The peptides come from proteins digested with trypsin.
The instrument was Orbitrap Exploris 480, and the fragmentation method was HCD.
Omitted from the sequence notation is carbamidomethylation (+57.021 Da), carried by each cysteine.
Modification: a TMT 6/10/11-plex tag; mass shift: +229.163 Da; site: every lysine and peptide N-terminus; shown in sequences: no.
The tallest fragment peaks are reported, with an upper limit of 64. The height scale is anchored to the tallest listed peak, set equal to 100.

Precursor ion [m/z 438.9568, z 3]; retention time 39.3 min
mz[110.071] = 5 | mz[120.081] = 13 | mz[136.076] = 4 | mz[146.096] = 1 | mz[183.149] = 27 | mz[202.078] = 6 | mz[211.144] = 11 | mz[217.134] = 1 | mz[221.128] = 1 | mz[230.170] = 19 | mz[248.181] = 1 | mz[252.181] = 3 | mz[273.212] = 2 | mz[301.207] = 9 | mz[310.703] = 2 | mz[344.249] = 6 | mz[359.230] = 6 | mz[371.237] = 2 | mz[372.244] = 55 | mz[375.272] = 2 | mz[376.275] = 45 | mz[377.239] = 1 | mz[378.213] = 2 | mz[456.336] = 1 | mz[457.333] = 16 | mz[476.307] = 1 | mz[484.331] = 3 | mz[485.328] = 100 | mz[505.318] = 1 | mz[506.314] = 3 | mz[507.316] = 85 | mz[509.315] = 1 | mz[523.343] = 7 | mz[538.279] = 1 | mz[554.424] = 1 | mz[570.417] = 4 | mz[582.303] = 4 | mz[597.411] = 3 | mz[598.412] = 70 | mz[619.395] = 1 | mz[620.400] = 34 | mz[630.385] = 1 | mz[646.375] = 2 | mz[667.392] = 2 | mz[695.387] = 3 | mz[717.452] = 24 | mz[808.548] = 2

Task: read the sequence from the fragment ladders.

Since the precursor at m/z 438.9568 has charge 3+, its neutral mass is 1313.849 Da.

y ions read from the C-terminal end; the starting point is water plus a proton (19.018):
y1 376.275: +357.257 = K(+229.16)
y2 507.316: +131.041 = M
y3 620.400: +113.084 = L/I
y4 717.452: +97.052 = P
From the final y ion to the full peptide (MH+): 597.40 = a gap that this step does not resolve

b series from the N-terminal end, starting value H+ (1.007):
b1 301.207: +300.200 = A with the terminal +229.16
b2 372.244: +71.037 = A
b3 485.328: +113.084 = L/I
b4 598.412: +113.084 = L/I
b6 808.548: +210.136 = a gap that fits L/I + P (order open)
Interval from the last b ion to the full peptide (MH+ less H2O): 488.30 = a gap that fits K(+229.16) + M (order open)

The spectrum is assigned to AAILPLMK, calculated mass 1313.851 Da. The mass differences alone cannot distinguish L from I.

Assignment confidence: almost certain, 99%
Fragment ions: 183.149 = internal LP-28, 211.144 = internal LP, 230.170 = tag ion, 273.212 = a(1), 301.207 = b(1), 310.703 = y(3)^2, 344.249 = a(2), 359.230 = y(4)^2, 372.244 = b(2), 376.275 = y(1), 457.333 = a(3), 485.328 = b(3), 507.316 = y(2), 570.417 = a(4), 598.412 = b(4), 620.400 = y(3), 717.452 = y(4), 808.548 = b(6)